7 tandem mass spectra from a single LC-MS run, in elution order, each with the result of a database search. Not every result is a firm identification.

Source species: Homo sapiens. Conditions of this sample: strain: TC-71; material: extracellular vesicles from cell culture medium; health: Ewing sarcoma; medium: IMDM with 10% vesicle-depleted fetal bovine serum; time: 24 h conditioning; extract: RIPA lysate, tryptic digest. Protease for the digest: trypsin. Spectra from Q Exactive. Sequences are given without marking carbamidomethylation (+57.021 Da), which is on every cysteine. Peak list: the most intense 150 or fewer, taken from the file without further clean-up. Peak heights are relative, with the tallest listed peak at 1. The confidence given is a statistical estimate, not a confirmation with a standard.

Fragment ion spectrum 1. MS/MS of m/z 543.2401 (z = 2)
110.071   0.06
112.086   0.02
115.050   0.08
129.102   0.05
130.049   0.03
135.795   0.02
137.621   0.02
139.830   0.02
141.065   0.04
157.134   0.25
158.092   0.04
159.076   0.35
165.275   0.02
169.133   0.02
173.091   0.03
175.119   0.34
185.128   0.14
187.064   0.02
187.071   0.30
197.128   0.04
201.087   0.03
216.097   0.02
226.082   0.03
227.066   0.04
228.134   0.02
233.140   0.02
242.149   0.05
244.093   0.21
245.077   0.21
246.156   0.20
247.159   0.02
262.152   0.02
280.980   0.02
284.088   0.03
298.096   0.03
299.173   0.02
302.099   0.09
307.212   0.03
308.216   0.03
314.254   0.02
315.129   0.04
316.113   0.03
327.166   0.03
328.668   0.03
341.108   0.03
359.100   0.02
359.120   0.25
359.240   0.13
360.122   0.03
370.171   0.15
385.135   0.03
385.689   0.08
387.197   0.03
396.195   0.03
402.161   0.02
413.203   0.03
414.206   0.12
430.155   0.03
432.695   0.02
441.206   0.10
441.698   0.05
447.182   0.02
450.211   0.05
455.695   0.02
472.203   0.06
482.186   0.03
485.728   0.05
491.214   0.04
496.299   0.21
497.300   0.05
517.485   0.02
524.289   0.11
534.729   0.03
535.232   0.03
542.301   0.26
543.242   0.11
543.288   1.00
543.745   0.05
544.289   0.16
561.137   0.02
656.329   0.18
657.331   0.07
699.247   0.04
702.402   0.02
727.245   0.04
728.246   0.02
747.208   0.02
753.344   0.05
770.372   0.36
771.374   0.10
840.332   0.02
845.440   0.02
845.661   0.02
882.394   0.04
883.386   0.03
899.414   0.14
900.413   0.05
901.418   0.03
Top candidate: DAENCHLAR
Conf.: 90%
PTMs: only the fixed ones
Precursor neutral mass: 1084.466 Da
Residues the ladder does not order: none
Annotated peaks: y1 at 175.119, y2 at 246.156, y3 at 359.240, y4 at 496.299, y5 at 656.329, y5²⁺ at 328.668, y6 at 770.372, y6²⁺ at 385.689, y7 at 899.414, y7²⁺ at 450.211, y8²⁺ at 485.728, b2 at 187.071, b3 at 316.113, b4 at 430.155, b6 at 727.245, b7 at 840.332, y1-NH3 at 158.092, y6-NH3 at 753.344, y7-NH3 at 882.394, y7-H2O²⁺ at 441.206, y7-NH3²⁺ at 441.698, b8-H2O²⁺ at 447.182, a2 at 159.076, a4 at 402.161, a6 at 699.247, prec-NH3²⁺ at 534.729, prec²⁺ at 543.242, internal-LA-CO at 157.134, internal-AE-CO at 173.091, internal-LA at 185.128, internal-AE at 201.087, internal-EN-CO at 216.097, internal-EN-H2O at 226.082, internal-EN at 244.093, internal-CH at 298.096, internal-AEN at 315.129, Imm-H at 110.071, Imm-R-NH3 at 112.086, y2 isotope at 247.159, y4 isotope at 497.300, prec-NH3²⁺ isotope at 535.232, prec²⁺ isotope at 543.745, y5 isotope at 657.331, b6 isotope at 728.246, y6 isotope at 771.374, y7 isotope at 900.413, y7 2nd isotope at 901.418

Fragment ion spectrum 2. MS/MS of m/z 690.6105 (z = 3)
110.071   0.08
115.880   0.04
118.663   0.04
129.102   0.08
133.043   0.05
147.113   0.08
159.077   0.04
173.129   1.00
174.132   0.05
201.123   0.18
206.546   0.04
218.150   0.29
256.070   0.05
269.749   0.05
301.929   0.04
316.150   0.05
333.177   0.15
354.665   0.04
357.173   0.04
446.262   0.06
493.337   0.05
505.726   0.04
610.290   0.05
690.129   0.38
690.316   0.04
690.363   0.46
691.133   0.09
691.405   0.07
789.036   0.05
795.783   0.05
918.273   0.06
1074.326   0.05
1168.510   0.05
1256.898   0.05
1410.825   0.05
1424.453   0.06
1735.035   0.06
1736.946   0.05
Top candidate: SLDECCHSESSTACLN[+0.9840]AK
Conf.: 90%
PTMs: deamidation on N16
Precursor neutral mass: 2068.810 Da
Residues the ladder does not order: S1-L2, E4-H7, S8-C14
Annotated peaks: y1 at 147.113, y2 at 218.150, y3 at 333.177, y4 at 446.262, y11 at 1168.510, b2 at 201.123, b3 at 316.150, y1-H2O at 129.102, a2 at 173.129, Imm-H at 110.071, Imm-C(cam) at 133.043, a2 isotope at 174.132

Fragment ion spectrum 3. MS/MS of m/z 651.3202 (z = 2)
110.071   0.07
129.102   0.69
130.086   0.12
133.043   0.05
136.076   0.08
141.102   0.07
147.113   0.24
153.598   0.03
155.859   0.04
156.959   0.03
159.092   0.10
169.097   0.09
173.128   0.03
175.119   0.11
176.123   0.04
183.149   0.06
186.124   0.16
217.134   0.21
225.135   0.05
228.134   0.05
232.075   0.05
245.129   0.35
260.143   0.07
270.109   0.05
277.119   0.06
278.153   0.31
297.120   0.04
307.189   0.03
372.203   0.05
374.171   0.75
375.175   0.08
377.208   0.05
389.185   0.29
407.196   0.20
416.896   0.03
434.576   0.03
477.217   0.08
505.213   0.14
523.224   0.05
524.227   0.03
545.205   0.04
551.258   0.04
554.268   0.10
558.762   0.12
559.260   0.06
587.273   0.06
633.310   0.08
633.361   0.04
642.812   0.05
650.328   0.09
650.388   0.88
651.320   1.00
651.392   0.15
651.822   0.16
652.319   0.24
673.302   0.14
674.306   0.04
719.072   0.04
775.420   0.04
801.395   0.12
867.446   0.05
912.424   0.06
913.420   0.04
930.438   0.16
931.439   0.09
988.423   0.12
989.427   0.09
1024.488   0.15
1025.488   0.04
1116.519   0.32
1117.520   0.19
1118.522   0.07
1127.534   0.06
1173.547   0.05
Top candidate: GKWEKPFEMK with a sodium ion in place of a proton (+21.982 Da) (unlocalised)
Conf.: 90%
Precursor neutral mass: 1300.626 Da
Annotated peaks: y1 at 147.113, y2 at 278.153, y3 at 407.196, y4 at 554.268, y7 at 930.438, y8 at 1116.519, y8²⁺ at 558.762, b2 at 186.124, b3 at 372.203, b4 at 523.224, b8 at 1024.488, y1-H2O at 129.102, y1-NH3 at 130.086, y2-H2O at 260.143, y3-H2O at 389.185, y7-H2O at 912.424, b2-NH3 at 169.097, b4-H2O at 505.213, b5-H2O at 633.310, prec-NH3²⁺ at 642.812, prec²⁺ at 651.320, internal-PF-CO at 217.134, internal-PF at 245.129, internal-FE at 277.119, internal-PFE at 374.171, Imm-W at 159.092, internal-PFE isotope at 375.175, b4 isotope at 524.227, y8²⁺ isotope at 559.260, prec²⁺ isotope at 651.822, prec²⁺ 2nd isotope at 652.319, y7-H2O isotope at 913.420, y7 isotope at 931.439, b8 isotope at 1025.488, y8 isotope at 1117.520, y8 2nd isotope at 1118.522

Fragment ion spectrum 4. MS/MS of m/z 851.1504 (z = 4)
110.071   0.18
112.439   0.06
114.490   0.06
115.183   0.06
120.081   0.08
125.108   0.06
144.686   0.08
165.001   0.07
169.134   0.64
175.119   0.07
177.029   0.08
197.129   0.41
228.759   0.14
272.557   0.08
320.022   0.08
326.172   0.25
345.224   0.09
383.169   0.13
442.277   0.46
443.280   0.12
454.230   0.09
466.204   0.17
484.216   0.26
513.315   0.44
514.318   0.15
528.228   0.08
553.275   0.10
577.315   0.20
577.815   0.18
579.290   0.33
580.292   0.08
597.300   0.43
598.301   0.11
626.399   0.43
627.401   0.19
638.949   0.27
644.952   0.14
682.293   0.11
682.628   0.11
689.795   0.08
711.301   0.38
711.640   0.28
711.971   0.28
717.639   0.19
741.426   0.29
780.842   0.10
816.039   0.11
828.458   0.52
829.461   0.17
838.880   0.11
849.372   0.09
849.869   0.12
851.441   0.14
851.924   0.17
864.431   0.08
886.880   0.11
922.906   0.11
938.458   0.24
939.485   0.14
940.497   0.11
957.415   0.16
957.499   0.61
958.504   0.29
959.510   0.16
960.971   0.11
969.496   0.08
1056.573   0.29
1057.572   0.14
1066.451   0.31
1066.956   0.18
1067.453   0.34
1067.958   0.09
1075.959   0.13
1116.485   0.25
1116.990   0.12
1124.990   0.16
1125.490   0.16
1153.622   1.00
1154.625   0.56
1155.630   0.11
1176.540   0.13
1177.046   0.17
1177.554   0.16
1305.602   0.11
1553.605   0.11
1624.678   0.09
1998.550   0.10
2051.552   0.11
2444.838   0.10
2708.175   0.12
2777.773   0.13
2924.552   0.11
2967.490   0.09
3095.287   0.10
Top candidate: SGTHTLPVEQGDMQGHFSMSVPVESDIAPVAR, carrying a sodium ion in place of a proton (+21.982 Da) at an undetermined site
Conf.: 90%
Precursor neutral mass: 3400.572 Da
Annotated peaks: y1 at 175.119, y3 at 345.224, y4 at 442.277, y5 at 513.315, y6 at 626.399, y7 at 741.426, y8 at 828.458, y9 at 957.499, y10 at 1056.573, y11 at 1153.622, y11²⁺ at 577.315, y22²⁺ at 1176.540, b4 at 383.169, b5 at 484.216, b6 at 597.300, b15²⁺ at 780.842, b16²⁺ at 849.372, b17²⁺ at 922.906, b21²⁺ at 1124.990, y9-H2O at 939.485, b5-H2O at 466.204, b6-H2O at 579.290, b18-H2O²⁺ at 957.415, b20-H2O²⁺ at 1066.451, b21-NH3²⁺ at 1116.485, internal-PV-CO at 169.134, internal-PV at 197.129, internal-PVE at 326.172, internal-PVEQ at 454.230, internal-PVESD at 528.228, Imm-H at 110.071, Imm-F at 120.081, y4 isotope at 443.280, y5 isotope at 514.318, y11²⁺ isotope at 577.815, b6-H2O isotope at 580.292, b6 isotope at 598.301, y6 isotope at 627.401, y8 isotope at 829.461, b16²⁺ isotope at 849.869, y9-H2O isotope at 940.497, y9 isotope at 958.504, y9 2nd isotope at 959.510, y10 isotope at 1057.572, b20-H2O²⁺ isotope at 1066.956, b20-H2O²⁺ 2nd isotope at 1067.453, b20-H2O²⁺ 3rd isotope at 1067.958, b21-NH3²⁺ isotope at 1116.990, b21²⁺ isotope at 1125.490, y11 isotope at 1154.625, y11 2nd isotope at 1155.630, y22²⁺ isotope at 1177.046, y22²⁺ 2nd isotope at 1177.554

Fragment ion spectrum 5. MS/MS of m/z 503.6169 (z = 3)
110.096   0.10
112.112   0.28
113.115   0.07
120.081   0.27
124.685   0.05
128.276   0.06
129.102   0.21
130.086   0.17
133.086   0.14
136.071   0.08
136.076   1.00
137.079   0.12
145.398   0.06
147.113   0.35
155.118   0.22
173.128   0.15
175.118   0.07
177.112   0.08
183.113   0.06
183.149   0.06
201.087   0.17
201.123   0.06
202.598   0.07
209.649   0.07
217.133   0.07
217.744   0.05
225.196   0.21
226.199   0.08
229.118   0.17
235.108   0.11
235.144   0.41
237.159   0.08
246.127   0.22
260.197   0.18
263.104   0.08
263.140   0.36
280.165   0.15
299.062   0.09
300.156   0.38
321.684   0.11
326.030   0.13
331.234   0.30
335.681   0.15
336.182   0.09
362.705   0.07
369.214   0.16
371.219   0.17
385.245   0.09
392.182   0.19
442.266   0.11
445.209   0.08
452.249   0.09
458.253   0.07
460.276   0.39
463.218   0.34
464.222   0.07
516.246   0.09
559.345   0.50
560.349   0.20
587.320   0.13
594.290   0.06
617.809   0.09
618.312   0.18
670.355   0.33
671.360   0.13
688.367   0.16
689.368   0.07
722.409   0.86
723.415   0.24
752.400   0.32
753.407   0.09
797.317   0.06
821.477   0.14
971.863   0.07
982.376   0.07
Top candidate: [+26.0157]-VKDFATVYVEAIK
Conf.: 85%
PTMs: an acetaldehyde adduct on the N-terminus
Precursor neutral mass: 1507.829 Da
Residues the ladder does not order: V1-D3, F4-A5
Annotated peaks: y1 at 147.113, y2 at 260.197, y3 at 331.234, y4 at 460.276, y5 at 559.345, y6 at 722.409, y7 at 821.477, b3 at 369.214, b5 at 587.320, b6 at 688.367, y1-H2O at 129.102, y1-NH3 at 130.086, y4-H2O at 442.266, b2-NH3 at 237.159, b6-H2O at 670.355, b6-H2O²⁺ at 335.681, internal-TV-CO at 173.128, internal-TV-H2O at 183.113, internal-EA at 201.087, internal-TV at 201.123, internal-VE at 229.118, internal-DF-CO at 235.108, internal-VY-CO at 235.144, internal-DF at 263.104, internal-VY at 263.140, internal-VEA at 300.156, internal-YVE at 392.182, internal-YVEA at 463.218, Imm-F at 120.081, Imm-Y at 136.076, Imm-Y isotope at 137.079, b6-H2O²⁺ isotope at 336.182, internal-YVEA isotope at 464.222, y5 isotope at 560.349, b6-H2O isotope at 671.360, b6 isotope at 689.368, y6 isotope at 723.415

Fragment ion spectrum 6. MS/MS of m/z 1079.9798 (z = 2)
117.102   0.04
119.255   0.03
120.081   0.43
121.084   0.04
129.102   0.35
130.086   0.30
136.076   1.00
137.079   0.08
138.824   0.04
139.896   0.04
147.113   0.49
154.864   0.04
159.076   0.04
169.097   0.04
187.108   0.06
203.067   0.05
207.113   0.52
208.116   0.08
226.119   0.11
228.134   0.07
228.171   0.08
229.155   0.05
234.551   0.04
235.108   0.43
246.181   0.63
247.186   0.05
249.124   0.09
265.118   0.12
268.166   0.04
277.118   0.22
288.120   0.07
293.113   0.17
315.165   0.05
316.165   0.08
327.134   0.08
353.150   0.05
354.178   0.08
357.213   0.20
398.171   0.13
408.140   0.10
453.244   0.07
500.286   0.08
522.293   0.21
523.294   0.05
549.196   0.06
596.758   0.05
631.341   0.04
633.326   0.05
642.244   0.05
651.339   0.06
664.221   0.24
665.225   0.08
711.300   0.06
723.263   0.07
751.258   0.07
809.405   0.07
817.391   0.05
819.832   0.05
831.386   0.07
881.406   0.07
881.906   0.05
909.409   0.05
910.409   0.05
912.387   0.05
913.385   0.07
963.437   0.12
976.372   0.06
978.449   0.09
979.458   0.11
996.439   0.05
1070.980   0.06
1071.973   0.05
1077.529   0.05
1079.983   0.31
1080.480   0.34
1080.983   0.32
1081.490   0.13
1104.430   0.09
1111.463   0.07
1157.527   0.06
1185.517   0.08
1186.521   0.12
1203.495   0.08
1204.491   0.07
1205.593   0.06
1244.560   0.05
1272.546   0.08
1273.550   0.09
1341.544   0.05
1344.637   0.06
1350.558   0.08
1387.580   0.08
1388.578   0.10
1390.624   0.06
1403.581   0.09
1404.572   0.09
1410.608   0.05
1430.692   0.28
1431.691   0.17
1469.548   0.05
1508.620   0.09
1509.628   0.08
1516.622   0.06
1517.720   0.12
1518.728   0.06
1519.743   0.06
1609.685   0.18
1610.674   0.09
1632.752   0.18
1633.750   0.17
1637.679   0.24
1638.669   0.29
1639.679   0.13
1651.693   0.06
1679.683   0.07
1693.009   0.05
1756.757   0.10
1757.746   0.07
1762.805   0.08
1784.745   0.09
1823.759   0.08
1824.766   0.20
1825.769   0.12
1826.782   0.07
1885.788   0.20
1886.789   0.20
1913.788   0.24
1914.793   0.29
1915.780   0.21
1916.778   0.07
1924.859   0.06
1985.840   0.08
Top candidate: AYYEDSPQQVFSAEFEVK + a sodium ion in place of a proton (+21.982 Da) (site open)
Conf.: 90%
Precursor neutral mass: 2157.945 Da
Annotated peaks: y1 at 147.113, y2 at 246.181, y4 at 522.293, y5 at 651.339, y7 at 809.405, y15²⁺ at 881.406, y16 at 1924.859, b2 at 235.108, b3 at 398.171, b4 at 549.196, b5 at 664.221, b6 at 751.258, b8 at 976.372, b9 at 1104.430, b10 at 1203.495, b11 at 1350.558, b13 at 1508.620, b14 at 1637.679, b15 at 1784.745, b16 at 1913.788, y1-H2O at 129.102, y1-NH3 at 130.086, y2-H2O at 228.171, y2-NH3 at 229.155, y3-H2O at 357.213, y5-H2O at 633.326, a2 at 207.113, a6 at 723.263, a14 at 1609.685, a15 at 1756.757, a16 at 1885.788, prec-H2O²⁺ at 1070.980, prec²⁺ at 1079.983, internal-SA at 159.076, internal-DS at 203.067, internal-PQ at 226.119, internal-QV at 228.134, internal-EF-CO at 249.124, internal-EF at 277.118, internal-SAE at 288.120, internal-YY at 327.134, internal-PQQ at 354.178, internal-PQQV at 453.244, Imm-F at 120.081, Imm-Y at 136.076, Imm-F isotope at 121.084, Imm-Y isotope at 137.079, a2 isotope at 208.116, y2 isotope at 247.186, y4 isotope at 523.294, b5 isotope at 665.225, y15²⁺ isotope at 881.906, prec²⁺ isotope at 1080.480, prec²⁺ 2nd isotope at 1080.983, prec²⁺ 3rd isotope at 1081.490, b10 isotope at 1204.491, b13 isotope at 1509.628, b14 isotope at 1638.669, b14 2nd isotope at 1639.679, a15 isotope at 1757.746, a16 isotope at 1886.789, b16 isotope at 1914.793

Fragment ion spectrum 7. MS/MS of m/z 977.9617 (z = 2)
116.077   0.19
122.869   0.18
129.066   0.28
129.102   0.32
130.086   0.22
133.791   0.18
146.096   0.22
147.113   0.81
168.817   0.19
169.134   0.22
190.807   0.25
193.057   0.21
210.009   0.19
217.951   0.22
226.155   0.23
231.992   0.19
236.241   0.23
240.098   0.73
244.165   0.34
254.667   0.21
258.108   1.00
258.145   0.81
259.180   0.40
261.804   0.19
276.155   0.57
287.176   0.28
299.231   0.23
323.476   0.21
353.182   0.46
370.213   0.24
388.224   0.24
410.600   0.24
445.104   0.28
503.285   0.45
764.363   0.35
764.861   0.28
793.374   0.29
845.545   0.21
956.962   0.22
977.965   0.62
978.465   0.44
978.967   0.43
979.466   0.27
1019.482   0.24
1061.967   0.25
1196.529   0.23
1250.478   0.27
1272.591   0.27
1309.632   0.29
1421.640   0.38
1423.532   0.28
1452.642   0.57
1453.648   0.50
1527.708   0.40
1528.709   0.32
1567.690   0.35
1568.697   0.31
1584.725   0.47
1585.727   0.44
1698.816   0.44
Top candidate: EQLGPVTQEFWDNLEK with a sodium ion in place of a proton (+21.982 Da) (unlocalised)
Conf.: 40%
Precursor neutral mass: 1953.909 Da
Annotated peaks: y1 at 147.113, y2 at 276.155, y4 at 503.285, y12 at 1527.708, y12²⁺ at 764.363, y13 at 1584.725, b2 at 258.108, b12 at 1452.642, y1-H2O at 129.102, y1-NH3 at 130.086, y2-H2O at 258.145, y13-NH3 at 1567.690, b2-H2O at 240.098, b3-H2O at 353.182, prec²⁺ at 977.965, y12²⁺ isotope at 764.861, prec²⁺ isotope at 978.465, prec²⁺ 2nd isotope at 978.967, prec²⁺ 3rd isotope at 979.466, b12 isotope at 1453.648, y12 isotope at 1528.709, y13-NH3 isotope at 1568.697, y13 isotope at 1585.727